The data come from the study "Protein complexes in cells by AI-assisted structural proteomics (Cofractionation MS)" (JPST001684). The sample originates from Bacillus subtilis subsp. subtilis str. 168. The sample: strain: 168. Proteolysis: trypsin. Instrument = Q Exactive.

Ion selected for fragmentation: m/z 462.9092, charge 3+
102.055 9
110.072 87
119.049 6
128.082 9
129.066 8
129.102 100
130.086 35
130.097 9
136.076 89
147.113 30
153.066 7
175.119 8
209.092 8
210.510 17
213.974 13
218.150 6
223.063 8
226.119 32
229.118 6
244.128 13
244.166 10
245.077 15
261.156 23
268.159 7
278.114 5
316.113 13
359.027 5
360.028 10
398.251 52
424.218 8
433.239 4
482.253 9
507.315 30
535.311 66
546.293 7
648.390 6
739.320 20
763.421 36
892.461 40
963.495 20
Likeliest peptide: RIQHLDEAYNK (prob. 99%)
PTMs: none; Chemical formula: C60H95N19O19; Monoisotopic mass: 1385.7052 Da; Mass error: +0.4 ppm; Intensity explained: 81%; Cleavages seen: 8 of 10; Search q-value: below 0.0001; Taxon: Bacillus subtilis; Neutral mass: 1385.706 Da
Peak identities: y1-18 at 129.102; Y immonium at 136.076; H immonium at 110.072; b4 at 535.311; b3 at 398.251; b7 at 892.461; b6 at 763.421; y1-17 at 130.086; y1 at 147.113; a4 at 507.315; y2 at 261.156; b8 at 963.495; y6 at 739.320; int(DE) at 245.077; y2-17 at 244.128; int(DEA) at 316.113; b8(2+) at 482.253; E immonium at 102.055; y3 at 424.218; b4(2+) at 268.159; int(LD) at 229.118; b5 at 648.390; int(YN) at 278.114